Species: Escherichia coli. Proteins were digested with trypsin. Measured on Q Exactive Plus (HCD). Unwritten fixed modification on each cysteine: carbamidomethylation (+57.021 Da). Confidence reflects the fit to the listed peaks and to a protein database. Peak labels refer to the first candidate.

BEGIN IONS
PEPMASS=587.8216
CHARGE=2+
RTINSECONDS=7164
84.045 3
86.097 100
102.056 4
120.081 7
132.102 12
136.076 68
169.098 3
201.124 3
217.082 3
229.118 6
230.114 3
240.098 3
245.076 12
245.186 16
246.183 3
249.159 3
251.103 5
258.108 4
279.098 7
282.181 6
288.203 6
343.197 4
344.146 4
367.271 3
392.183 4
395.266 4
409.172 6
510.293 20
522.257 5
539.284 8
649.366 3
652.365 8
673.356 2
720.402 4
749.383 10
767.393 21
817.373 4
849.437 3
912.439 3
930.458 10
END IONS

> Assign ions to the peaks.
132.102 y1 +I, 245.186 y2 +L, 258.108 b2 +QE, 539.284 b5 +PAL, 652.365 b6 +I, 767.393 b7 +D, 930.458 b8 +Y, 240.098 b2-H2O, 409.172 b4-NH3, 522.257 b5-NH3, 749.383 b7-H2O, 912.439 b8-H2O, 230.114 a2, 169.098 int(PA), 201.124 int(ID-CO), 229.118 int(ID), 251.103 int(DY-CO), 279.098 int(DY), 282.181 int(PAL), 392.183 int(IDY), 395.266 int(PALI), 510.293 int(PALID), 673.356 int(PALIDY), 84.045 imm(E-H2O), 86.097 imm(L/I), 102.056 imm(E), 136.076 imm(Y)

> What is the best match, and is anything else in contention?
QEPALIDYLI
Certainty: high

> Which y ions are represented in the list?
y1 and y2.

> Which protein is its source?
GTPase HflX (hflX, P25519), residues 417 to 426.

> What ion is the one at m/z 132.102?
m/z 132.102 is identified as y1, representing the last residue (I), charge 1+.

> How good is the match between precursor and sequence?
Theoretical m/z 587.8213; mass error +0.4 ppm.